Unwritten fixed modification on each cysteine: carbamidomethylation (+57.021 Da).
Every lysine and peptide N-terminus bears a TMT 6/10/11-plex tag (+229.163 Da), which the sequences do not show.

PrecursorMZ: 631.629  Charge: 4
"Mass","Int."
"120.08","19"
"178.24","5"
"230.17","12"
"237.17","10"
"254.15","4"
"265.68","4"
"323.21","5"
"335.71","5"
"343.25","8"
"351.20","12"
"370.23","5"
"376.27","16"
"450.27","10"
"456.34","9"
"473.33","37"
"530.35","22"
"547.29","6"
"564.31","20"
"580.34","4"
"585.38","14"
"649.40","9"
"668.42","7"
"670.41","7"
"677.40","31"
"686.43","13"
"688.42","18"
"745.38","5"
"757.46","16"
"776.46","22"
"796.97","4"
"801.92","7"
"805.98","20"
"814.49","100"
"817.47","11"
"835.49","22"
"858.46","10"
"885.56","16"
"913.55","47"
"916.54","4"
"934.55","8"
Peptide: LLETAGVPPGVVNIVFGTGPK
Reliability: secure
Calculated monoisotopic mass: 2522.4878 Da
Matched intensity: 83%
Cleavages seen: 13 of 20
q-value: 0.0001
Organism: Felis catus
Residues the ladder does not order: P8-I14, G17-T18
Peaks accounted for: immonium F at 120.08, whole tag at 230.17, y2^2+ at 237.17, int GVP at 254.15, y3^2+ at 265.68, y5-H2O^2+ at 335.71, b1 at 343.25, int GVPP at 351.20, y1 at 376.27, int PPGVV at 450.27, b2 at 456.34, y2 at 473.33, y3 at 530.35, int PPGVVN at 564.31, int PGVVNI at 580.34, b3 at 585.38, b4-H2O at 668.42, y5-H2O at 670.41, b4 at 686.43, y5 at 688.42, b5 at 757.46, y14-H2O^2+ at 796.97, y14^2+ at 805.98, b6 at 814.49, y6-H2O at 817.47, y6 at 835.49, a7 at 885.56, b7 at 913.55, y7-H2O at 916.54, y7 at 934.55

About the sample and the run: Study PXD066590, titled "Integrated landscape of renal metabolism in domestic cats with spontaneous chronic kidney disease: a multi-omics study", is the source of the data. The sample analysed here came from Felis catus. The proteins were cleaved with trypsin. Acquired on Orbitrap Fusion Lumos.